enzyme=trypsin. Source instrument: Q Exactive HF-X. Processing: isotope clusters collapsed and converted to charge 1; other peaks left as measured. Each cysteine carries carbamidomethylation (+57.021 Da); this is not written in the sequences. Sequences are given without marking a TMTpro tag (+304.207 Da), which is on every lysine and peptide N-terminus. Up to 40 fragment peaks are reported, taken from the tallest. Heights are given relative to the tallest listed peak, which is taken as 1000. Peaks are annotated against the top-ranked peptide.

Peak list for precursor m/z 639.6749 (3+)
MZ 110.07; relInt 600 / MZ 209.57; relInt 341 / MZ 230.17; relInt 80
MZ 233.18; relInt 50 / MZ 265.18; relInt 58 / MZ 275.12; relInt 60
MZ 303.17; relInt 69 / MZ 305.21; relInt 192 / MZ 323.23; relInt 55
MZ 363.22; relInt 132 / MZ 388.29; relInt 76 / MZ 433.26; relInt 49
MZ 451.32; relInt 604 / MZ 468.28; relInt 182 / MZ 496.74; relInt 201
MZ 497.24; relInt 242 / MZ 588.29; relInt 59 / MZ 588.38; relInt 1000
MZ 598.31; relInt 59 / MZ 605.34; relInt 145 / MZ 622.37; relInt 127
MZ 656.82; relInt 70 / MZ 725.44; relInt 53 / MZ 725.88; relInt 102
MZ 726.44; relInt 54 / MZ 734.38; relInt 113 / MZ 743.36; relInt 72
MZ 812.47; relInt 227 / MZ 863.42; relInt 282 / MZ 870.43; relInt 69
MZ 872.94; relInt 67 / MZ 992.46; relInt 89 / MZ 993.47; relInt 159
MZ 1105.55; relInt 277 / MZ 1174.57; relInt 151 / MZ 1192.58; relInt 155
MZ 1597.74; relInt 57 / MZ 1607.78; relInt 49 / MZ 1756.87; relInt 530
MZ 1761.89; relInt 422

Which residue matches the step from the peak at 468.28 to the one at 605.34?
Observed 137.06, residue mass 137.06, matched to histidine (H).

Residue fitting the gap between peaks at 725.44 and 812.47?
The two peaks differ by 87.03; this matches serine (S), residue mass 87.03.

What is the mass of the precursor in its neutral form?
1916.003 Da, calculated as (m/z − 1.00728) × 3.

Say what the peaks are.
immonium H = 110.07, HH internal = 275.12, b2²⁺ = 303.17, intact tag = 305.21, y3²⁺ = 363.22, y1 = 451.32, b1 = 468.28, b5²⁺ = 496.74, b5²⁺ 13C = 497.24, y2 = 588.38, b2 = 605.34, y3 = 725.44, b3 = 734.38, y4 = 812.47, b4 = 863.42, b5 = 992.46, b6 = 1105.55, b7-H2O = 1174.57, b7 = 1192.58

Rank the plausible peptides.
YHEEEISHHK
Match probability: 99%

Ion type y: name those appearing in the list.
y1, y2, y3 and y4.

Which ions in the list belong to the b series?
b1, b2, b3, b4, b5, b6 and b7.

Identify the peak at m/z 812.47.
The signal at m/z 812.47 is annotated y4: the last 4 residues (SHHK), charge 1+.

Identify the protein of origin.
ATPase inhibitor, mitochondrial (ATP5IF1, A0A9F2WHK7), residues 82 to 91.